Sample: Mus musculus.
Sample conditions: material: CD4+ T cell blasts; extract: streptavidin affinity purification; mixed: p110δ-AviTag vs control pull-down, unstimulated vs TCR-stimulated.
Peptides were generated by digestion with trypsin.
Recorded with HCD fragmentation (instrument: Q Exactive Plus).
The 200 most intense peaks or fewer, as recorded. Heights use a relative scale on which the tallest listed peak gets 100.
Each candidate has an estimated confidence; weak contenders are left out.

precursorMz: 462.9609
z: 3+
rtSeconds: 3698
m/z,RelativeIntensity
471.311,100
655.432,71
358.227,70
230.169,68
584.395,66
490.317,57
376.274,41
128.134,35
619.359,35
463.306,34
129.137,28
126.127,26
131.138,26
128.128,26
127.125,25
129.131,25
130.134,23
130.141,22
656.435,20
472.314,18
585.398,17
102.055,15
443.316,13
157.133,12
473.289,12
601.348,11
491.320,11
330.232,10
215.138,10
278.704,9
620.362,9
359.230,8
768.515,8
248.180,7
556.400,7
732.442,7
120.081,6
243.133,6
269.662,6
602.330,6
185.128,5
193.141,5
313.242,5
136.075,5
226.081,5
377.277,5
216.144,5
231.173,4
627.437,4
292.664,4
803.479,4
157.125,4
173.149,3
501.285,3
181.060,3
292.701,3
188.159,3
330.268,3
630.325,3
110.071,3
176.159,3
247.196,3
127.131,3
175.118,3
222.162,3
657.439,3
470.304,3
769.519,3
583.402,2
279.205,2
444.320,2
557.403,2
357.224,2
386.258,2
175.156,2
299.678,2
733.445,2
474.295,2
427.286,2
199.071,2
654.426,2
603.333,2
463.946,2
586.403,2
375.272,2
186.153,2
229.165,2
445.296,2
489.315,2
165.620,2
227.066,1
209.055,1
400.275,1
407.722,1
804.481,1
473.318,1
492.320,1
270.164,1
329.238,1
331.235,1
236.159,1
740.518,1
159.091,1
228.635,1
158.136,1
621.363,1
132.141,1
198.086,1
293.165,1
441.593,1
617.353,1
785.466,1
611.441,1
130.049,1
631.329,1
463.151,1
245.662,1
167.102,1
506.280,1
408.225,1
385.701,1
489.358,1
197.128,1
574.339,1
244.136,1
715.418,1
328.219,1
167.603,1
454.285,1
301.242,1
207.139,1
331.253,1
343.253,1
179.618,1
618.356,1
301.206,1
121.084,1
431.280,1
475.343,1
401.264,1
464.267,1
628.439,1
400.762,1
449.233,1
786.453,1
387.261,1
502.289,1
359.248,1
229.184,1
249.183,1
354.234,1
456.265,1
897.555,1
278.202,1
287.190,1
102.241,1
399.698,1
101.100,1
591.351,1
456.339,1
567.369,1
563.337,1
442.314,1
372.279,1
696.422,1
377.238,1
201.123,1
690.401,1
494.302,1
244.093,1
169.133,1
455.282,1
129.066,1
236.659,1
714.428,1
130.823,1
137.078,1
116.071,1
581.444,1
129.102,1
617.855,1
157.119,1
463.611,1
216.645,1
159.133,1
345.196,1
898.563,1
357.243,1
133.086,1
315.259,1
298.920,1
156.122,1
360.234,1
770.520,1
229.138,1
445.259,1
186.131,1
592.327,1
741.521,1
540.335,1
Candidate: [TMT6plex]-QLIALENK[TMT6plex]
Assignment confidence: 99%
Modified residues: a TMT 6/10/11-plex tag on the N-terminus and a TMT 6/10/11-plex tag on K8; Calculated mass: 1385.8648 Da; Mass error: -2.8 ppm; Source protein: Serine/threonine-protein kinase TAO3 (Taok3, Q8BYC6); Residues: 474-481; Organism: Mus musculus
Fragment ions:
m/z 471.31: b2
m/z 655.43: b4
m/z 358.23: b1
m/z 230.17: tag ion
m/z 584.40: b3
m/z 490.32: y2
m/z 376.27: y1
m/z 128.13: reporter
m/z 619.36: y3
m/z 129.14: reporter
m/z 126.13: reporter
m/z 131.14: reporter
m/z 128.13: reporter
m/z 127.13: reporter
m/z 129.13: reporter
m/z 130.13: reporter
m/z 130.14: reporter
m/z 656.44: b4 isotope
m/z 472.31: b2 isotope
m/z 585.40: b3 isotope
m/z 102.06: immonium E
m/z 443.32: a2
m/z 157.13: internal IA-28
m/z 473.29: y2-17
m/z 601.35: y3-18
m/z 491.32: y2 isotope
m/z 330.23: a1
m/z 215.14: internal LE-28
m/z 620.36: y3 isotope
m/z 359.23: b1 isotope
m/z 768.52: b5
m/z 556.40: a3
m/z 732.44: y4
m/z 243.13: internal LE
m/z 602.33: y3-17
m/z 185.13: internal IA
m/z 226.08: internal EN-18
m/z 377.28: y1 isotope
m/z 231.17: tag ion isotope
m/z 627.44: a4
m/z 803.48: y5
m/z 127.13: reporter
m/z 657.44: b4 2nd isotope
m/z 769.52: b5 isotope
m/z 444.32: a2 isotope
m/z 557.40: a3 isotope
m/z 733.45: y4 isotope
m/z 474.30: y2-17 isotope
m/z 603.33: y3-17 isotope
m/z 586.40: b3 2nd isotope
m/z 804.48: y5 isotope
m/z 473.32: b2 2nd isotope
m/z 492.32: y2 2nd isotope
m/z 331.24: a1 isotope
m/z 740.52: a5
m/z 158.14: internal IA-28 isotope
m/z 621.36: y3 2nd isotope
m/z 132.14: reporter isotope
m/z 785.47: y5-18
m/z 245.66: y2(2+)
m/z 244.14: internal LE isotope
m/z 715.42: y4-17
m/z 454.29: b2-17
m/z 628.44: a4 isotope
m/z 786.45: y5-17
m/z 359.25: y1-17
m/z 897.56: b6
m/z 567.37: b3-17
m/z 244.09: internal EN
m/z 714.43: y4-18
m/z 898.56: b6 isotope
m/z 360.23: b1 2nd isotope
m/z 770.52: b5 2nd isotope
m/z 186.13: internal IA isotope
m/z 741.52: a5 isotope